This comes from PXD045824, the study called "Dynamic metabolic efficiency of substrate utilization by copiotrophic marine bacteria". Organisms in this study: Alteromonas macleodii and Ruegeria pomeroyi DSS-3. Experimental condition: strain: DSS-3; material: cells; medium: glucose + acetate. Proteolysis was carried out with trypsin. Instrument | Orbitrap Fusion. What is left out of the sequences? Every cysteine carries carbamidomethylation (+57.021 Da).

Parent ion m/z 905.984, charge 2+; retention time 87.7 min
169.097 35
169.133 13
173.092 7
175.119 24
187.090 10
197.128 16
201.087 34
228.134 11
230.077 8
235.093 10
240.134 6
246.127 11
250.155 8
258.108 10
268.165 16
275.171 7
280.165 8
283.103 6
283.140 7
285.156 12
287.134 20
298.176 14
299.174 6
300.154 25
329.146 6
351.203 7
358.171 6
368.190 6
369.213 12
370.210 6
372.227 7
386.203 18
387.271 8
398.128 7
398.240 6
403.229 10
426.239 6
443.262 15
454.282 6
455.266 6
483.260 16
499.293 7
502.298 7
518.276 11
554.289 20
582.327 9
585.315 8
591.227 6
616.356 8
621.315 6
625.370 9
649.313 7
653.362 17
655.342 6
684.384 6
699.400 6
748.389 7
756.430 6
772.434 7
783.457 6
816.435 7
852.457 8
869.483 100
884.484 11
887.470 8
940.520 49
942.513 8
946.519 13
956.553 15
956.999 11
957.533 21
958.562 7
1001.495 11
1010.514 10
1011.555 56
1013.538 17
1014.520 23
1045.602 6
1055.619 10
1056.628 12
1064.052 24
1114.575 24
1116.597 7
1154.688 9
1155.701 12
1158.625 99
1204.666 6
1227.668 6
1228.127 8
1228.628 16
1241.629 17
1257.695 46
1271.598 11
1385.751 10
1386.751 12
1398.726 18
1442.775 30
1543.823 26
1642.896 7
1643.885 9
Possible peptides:
1. APVTGQVFAAPGQAEVLR	90%
Modifications: none
Molecular formula: C81H131N23O24
Share of listed intensity explained: 58%
Bonds covered: 12 of 17
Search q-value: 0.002
Protein: Gamma-glutamyltranspeptidase, putative (SPO3411, Q5LN01)
Position in protein: 178-195
Neutral mass: 1809.953 Da
Order taken from the database: A1-P2, G12-E15, V16-L17
Peak identities:
- 175.12: y1
- 387.27: y3
- 772.43: y7
- 869.48: y8
- 940.52: y9
- 1011.56: y10
- 1158.63: y11
- 1257.70: y12
- 1385.75: y13
- 1442.78: y14
- 1543.82: y15
- 1642.90: y16
- 169.10: b2
- 268.17: b3
- 369.21: b4
- 554.29: b6
- 653.36: b7
- 852.46: y8-NH3
- 250.16: b3-H2O
- 351.20: b4-H2O
- 625.37: a7
- 169.13: int. PV-CO
- 173.09: int. AE-CO
- 197.13: int. PV
- 201.09: int. AE
- 228.13: int. QV
- 240.13: int. AAP
- 280.17: int. PVT-H2O
- 283.14: int. PGQ
- 285.16: int. GQV
- 287.13: int. TGQ
- 298.18: int. PVT
- 300.15: int. AEV
- 329.15: int. QAE
- 386.20: int. VTGQ
- 483.26: int. PVTGQ
- 582.33: int. PVTGQV
- 1386.75: y13 isotope
- 1643.89: y16 isotope